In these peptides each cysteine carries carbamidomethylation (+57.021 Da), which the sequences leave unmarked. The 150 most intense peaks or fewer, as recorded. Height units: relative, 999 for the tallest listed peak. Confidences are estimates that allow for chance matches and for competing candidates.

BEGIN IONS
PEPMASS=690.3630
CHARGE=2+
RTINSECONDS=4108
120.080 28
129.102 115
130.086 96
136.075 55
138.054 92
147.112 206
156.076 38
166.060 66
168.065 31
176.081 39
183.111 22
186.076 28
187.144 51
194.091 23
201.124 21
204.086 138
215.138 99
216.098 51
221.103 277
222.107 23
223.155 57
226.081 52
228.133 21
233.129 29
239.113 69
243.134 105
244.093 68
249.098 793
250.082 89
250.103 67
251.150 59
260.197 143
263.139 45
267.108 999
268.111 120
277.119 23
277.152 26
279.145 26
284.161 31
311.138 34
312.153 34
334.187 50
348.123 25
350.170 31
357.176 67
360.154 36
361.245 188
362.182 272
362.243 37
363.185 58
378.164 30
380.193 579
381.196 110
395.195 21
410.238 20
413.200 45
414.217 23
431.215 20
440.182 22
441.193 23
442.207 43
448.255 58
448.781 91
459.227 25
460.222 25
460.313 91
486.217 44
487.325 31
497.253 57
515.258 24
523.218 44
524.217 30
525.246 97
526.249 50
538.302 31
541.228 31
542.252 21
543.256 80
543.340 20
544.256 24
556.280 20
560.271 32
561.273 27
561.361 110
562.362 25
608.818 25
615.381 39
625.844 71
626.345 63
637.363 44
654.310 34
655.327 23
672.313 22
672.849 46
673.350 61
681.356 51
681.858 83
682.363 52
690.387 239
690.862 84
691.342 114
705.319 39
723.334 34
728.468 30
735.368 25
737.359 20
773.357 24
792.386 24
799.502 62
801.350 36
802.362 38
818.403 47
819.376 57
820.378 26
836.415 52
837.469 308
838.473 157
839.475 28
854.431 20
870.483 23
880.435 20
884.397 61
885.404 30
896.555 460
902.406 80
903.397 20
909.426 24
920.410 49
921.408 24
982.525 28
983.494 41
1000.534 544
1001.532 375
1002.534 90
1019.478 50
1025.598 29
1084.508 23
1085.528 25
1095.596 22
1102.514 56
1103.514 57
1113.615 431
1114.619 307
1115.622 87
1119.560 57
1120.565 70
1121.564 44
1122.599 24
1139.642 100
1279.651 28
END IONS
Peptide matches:
- EHLYFETVTIK	0.99
Molecular formula: C65H98N14O19; Mass error: -1.3 ppm; Intensity explained: 65%; Order taken from the database: F5-E6
Fragment assignments: 147.112 y1, 260.197 y2, 361.245 y3, 460.313 y4, 561.361 y5, 837.469 y7, 1000.534 y8, 1113.615 y9, 625.844 y10 2+, 267.108 b2, 380.193 b3, 543.256 b4, 819.376 b6, 920.410 b7, 1019.478 b8, 129.102 y1-H2O, 130.086 y1-NH3, 410.238 y7-H2O 2+, 982.525 y8-H2O, 1095.596 y9-H2O, 249.098 b2-H2O, 362.182 b3-H2O, 525.246 b4-H2O, 672.313 b5-H2O, 801.350 b6-H2O, 902.406 b7-H2O, 1102.514 b9-H2O, 239.113 a2, 515.258 a4, 681.356 prec-H2O 2+, 681.858 prec-NH3 2+, 183.111 internal TV-H2O, 187.144 internal TI-CO, 201.124 internal TV, 215.138 internal TI, 223.155 internal HL-CO, 251.150 internal HL, 277.119 internal FE, 277.152 internal LY, 311.138 internal YF, 360.154 internal FET-H2O, 378.164 internal FET, 414.217 internal HLY, 431.215 internal ETVT, 440.182 internal YFE, 541.228 internal YFET, 120.080 imm F, 136.075 imm Y, 250.103 b2-H2O isotope, 268.111 b2 isotope, 363.185 b3-H2O isotope, 381.196 b3 isotope, 526.249 b4-H2O isotope, 544.256 b4 isotope, 562.362 y5 isotope, 626.345 y10 2+ isotope, 682.363 prec-NH3 2+ isotope, 820.378 b6 isotope, 838.473 y7 isotope, 839.475 y7 2nd isotope, 921.408 b7 isotope, 1001.532 y8 isotope, 1002.534 y8 2nd isotope, 1103.514 b9-H2O isotope, 1114.619 y9 isotope, 1115.622 y9 2nd isotope

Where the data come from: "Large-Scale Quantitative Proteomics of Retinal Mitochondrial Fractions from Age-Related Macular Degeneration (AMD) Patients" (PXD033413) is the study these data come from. The sample is from Homo sapiens. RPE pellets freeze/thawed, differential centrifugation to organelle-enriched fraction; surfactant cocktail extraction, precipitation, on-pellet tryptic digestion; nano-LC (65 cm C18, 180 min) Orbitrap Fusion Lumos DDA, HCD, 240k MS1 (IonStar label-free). Sample conditions: material: retinal pigment epithelium, organelle-enriched fraction; clinical group: no AMD (Minnesota Grading System stage 1). The protease used was trypsin. Spectra from Orbitrap Fusion Lumos.